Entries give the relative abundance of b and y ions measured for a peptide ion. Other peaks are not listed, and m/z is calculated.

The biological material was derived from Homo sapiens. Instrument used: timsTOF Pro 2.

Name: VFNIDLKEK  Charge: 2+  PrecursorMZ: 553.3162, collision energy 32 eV
  247.144=26 (b2)
  276.155=23 (y2)
  361.187=20 (b3)
  404.250=49 (y3)
  474.271=18 (b4)
  517.334=19 (y4)
  632.361=97 (y5)
  702.382=33 (b6)
  745.445=24 (y6)
  859.488=100 (y7)
  959.520=7 (b8)
  1006.557=47 (y8)

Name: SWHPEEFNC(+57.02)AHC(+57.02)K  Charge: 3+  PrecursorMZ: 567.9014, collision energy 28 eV
  222.605=63 (y3^2+)
  307.143=48 (y2)
  383.661=59 (b6^2+)
  411.178=41 (b3)
  444.202=48 (y3)
  515.240=100 (y4)
  533.216=56 (y8^2+)
  594.232=61 (b9^2+)
  597.737=44 (y9^2+)
  637.273=50 (b5)
  646.263=60 (y10^2+)
  675.270=38 (y5)
  714.793=53 (y11^2+)
  766.315=34 (b6)
  778.296=36 (b12^2+)
  789.313=59 (y6)
  913.384=55 (b7)
  936.381=33 (y7)
  1027.427=30 (b8)
  1065.424=24 (y8)
  1187.458=27 (b9)
  1194.467=21 (y9)
  1258.495=12 (b10)
  1291.519=17 (y10)

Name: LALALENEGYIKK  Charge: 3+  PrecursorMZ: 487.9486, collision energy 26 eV
  298.213=8 (b3)
  369.250=38 (b4)
  388.292=32 (y3)
  426.235=31 (y7^2+)
  547.298=41 (y9^2+)
  582.817=55 (y10^2+)
  608.377=51 (y5)
  639.359=100 (y11^2+)
  674.877=45 (y12^2+)
  737.419=25 (y6)
  851.462=51 (y7)
  980.505=33 (y8)
  1093.589=28 (y9)
  1164.626=27 (y10)

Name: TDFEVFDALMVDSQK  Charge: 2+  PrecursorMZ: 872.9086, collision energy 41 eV
  217.082=62 (b2)
  275.171=33 (y2)
  362.203=18 (y3)
  364.150=97 (b3)
  477.230=39 (y4)
  493.193=100 (b4)
  576.299=15 (y5)
  592.261=54 (b5)
  707.339=57 (y6)
  739.330=48 (b6)
  820.423=37 (y7)
  854.357=22 (b7)
  891.460=32 (y8)
  925.394=41 (b8)
  1006.487=45 (y9)
  1038.478=27 (b9)
  1153.556=50 (y10)
  1169.518=24 (b10)
  1252.624=4 (y11)
  1381.667=6 (y12)

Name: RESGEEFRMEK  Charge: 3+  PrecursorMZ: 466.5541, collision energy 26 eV
  276.155=37 (y2)
  286.151=20 (b2)
  418.183=40 (b7^2+)
  420.208=13 (y6^2+)
  430.204=42 (b4)
  496.233=32 (b8^2+)
  513.240=30 (y8^2+)
  559.247=39 (b5)
  561.753=48 (b9^2+)
  563.297=33 (y4)
  626.275=100 (b10^2+)
  688.290=53 (b6)
  710.365=35 (y5)
  835.358=20 (b7)
  839.408=35 (y6)

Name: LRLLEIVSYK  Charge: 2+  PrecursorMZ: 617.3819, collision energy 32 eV
  270.192=49 (b2)
  310.176=100 (y2)
  397.208=28 (y3)
  496.277=51 (y4)
  496.361=45 (b4)
  609.361=45 (y5)
  625.403=67 (b5)
  738.403=24 (y6)
  738.487=66 (b6)
  837.556=48 (b7)
  851.487=24 (y7)
  924.588=43 (b8)
  964.571=30 (y8)
  1087.651=44 (b9)

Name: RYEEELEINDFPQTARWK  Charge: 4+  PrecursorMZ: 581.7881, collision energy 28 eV
  320.172=83 (b2)
  333.192=52 (y2)
  443.748=80 (y7^2+)
  449.214=31 (b3)
  517.283=82 (y8^2+)
  574.796=49 (y9^2+)
  578.257=62 (b4)
  631.817=100 (y10^2+)
  661.378=42 (y5)
  688.359=54 (y11^2+)
  707.299=38 (b5)
  752.881=51 (y12^2+)
  789.437=38 (y6)
  809.423=45 (y13^2+)
  820.384=94 (b6)
  886.489=49 (y7)
  949.426=69 (b7)
  1148.585=16 (y9)
  1262.628=44 (y10)

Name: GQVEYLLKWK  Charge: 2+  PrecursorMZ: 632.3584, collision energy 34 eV
  285.156=45 (b3)
  333.192=40 (y2)
  414.198=47 (b4)
  461.287=49 (y3)
  574.371=57 (y4)
  577.262=26 (b5)
  687.455=100 (y5)
  690.346=33 (b6)
  803.430=31 (b7)
  850.519=65 (y6)
  931.525=19 (b8)
  979.561=76 (y7)
  1078.630=36 (y8)
  1117.604=39 (b9)

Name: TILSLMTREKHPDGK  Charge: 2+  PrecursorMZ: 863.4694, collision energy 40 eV
  415.255=83 (b4)
  416.214=100 (y4)
  553.273=66 (y5)
  1173.666=58 (b10)
  1310.725=55 (b11)
  1511.800=37 (y13)